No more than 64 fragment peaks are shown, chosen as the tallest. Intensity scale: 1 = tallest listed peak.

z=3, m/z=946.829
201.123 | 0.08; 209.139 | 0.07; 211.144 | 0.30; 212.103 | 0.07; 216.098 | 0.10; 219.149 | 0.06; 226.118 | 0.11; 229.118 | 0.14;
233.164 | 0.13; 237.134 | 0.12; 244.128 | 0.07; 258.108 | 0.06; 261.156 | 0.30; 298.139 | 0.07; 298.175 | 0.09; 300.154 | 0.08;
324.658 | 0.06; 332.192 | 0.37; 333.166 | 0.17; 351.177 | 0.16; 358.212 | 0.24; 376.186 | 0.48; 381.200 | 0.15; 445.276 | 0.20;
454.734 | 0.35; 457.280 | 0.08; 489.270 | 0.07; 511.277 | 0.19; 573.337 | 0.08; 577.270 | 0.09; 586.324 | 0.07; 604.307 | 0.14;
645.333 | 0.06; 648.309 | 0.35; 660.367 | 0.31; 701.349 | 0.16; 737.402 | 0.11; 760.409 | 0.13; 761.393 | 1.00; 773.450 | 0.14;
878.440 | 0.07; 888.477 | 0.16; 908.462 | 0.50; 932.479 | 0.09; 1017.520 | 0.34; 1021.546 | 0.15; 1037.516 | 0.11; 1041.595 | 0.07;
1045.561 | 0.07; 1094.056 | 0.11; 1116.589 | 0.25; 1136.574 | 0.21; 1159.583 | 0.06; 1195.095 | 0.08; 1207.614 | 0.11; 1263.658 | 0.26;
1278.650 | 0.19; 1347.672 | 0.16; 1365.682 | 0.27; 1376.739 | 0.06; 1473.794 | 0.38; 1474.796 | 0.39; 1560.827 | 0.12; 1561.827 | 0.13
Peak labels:
| m/z | ion |
|---|---|
| 201.123 | IS internal |
| 209.139 | a2+ |
| 211.144 | PL internal |
| 212.103 | NP internal |
| 216.098 | SQ internal |
| 229.118 | ID internal |
| 237.134 | b2+ |
| 244.128 | y2-NH3+ |
| 258.108 | DAA internal |
| 261.156 | y2+ |
| 298.139 | PQ[Deamidated]A internal |
| 298.175 | SPL internal |
| 300.154 | IDA internal |
| 324.658 | b6++ |
| 332.192 | y3+ |
| 333.166 | b3-H2O+ |
| 351.177 | b3+ |
| 358.212 | PLF internal |
| 376.186 | FID internal |
| 381.200 | b7++ |
| 445.276 | y4+ |
| 454.734 | b8++ |
| 457.280 | PLFV internal |
| 489.270 | IFID internal |
| 511.277 | b9++ |
| 573.337 | y5+ |
| 577.270 | b5+ |
| 586.324 | PLFVE internal |
| 604.307 | b11++ |
| 648.309 | b6+ |
| 660.367 | y6+ |
| 701.349 | PLFVED internal |
| 737.402 | y13++ |
| 761.393 | b7+ |
| 773.450 | y7+ |
| 888.477 | y8+ |
| 908.462 | b8+ |
| 1017.520 | y9+ |
| 1021.546 | b9+ |
| 1116.589 | y10+ |
| 1136.574 | b10+ |
| 1207.614 | b11+ |
| 1263.658 | y11+ |
| 1278.650 | b12+ |
| 1347.672 | b13-H2O+ |
| 1365.682 | b13+ |
| 1376.739 | y12+ |
| 1473.794 | y13+ |
| 1474.796 | y13+ M+1 |
| 1560.827 | y14+ |
| 1561.827 | y14+ M+1 |
Possible peptides: {"HVNPQ[Deamidated]AIFIDAASPLFVEDISQIANK": "strong"}
PTMs: deamidation on Q5 | Theoretical neutral mass: 2837.4600 Da | Backbone bonds with an ion: 22 of 25 | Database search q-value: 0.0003 | Order not shown by the fragments: H1-V2, P4-Q5, N25-K26

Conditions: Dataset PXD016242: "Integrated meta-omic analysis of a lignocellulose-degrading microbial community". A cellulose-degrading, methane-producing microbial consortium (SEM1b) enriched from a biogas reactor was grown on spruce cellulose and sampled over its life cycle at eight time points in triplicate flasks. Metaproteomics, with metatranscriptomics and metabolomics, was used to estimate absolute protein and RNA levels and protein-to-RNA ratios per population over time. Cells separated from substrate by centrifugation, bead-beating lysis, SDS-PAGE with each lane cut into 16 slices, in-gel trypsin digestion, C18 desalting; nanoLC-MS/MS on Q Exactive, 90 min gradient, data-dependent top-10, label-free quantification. Conditions of this sample: organism: SEM1b microbial consortium (Ruminiclostridium thermocellum, Coprothermobacter proteolyticus, Methanothermobacter thermautotrophicus and others); material: cells from culture; medium: spruce cellulose medium; time: 18 h. Digestion: trypsin. Instrument: Q Exactive; fragmentation: HCD.